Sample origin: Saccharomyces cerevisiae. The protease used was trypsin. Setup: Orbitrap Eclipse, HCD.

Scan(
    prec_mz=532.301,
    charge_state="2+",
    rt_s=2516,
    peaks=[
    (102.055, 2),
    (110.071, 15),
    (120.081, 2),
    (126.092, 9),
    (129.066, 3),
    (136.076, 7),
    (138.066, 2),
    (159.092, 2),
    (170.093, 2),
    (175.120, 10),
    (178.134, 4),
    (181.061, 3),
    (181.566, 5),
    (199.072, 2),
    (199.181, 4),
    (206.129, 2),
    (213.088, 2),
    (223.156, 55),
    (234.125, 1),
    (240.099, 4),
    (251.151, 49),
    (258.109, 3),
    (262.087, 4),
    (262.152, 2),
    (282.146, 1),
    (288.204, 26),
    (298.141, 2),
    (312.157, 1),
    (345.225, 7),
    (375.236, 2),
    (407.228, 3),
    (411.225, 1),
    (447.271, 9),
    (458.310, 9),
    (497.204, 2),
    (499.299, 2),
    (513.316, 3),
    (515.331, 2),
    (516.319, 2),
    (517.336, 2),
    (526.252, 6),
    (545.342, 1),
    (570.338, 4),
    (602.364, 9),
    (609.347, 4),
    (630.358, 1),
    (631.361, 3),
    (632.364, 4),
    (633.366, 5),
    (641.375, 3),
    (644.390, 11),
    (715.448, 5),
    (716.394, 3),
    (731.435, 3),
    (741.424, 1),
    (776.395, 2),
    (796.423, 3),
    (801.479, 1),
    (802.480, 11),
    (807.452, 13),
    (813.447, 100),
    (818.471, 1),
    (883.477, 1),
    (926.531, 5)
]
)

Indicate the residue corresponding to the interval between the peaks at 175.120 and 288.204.
gap=113.084; residue=leucine or isoleucine (L/I); residue mass=113.084

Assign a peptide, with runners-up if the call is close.
HLPAELDLR
Posterior probability: 0.99
Lower-ranked matches: none in contention

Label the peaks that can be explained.
y(1) 175.120; y(2) 288.204; y(4) 516.319; y(6) 716.394; y(7) 813.447; y(7)^2 407.228; y(8) 926.531; b(2) 251.151; b(7) 776.395; y(7)-17 796.423; a(2) 223.156; int PAE 298.141; int LPAE 411.225; int PAELD 526.252; immonium E 102.055; immonium H 110.071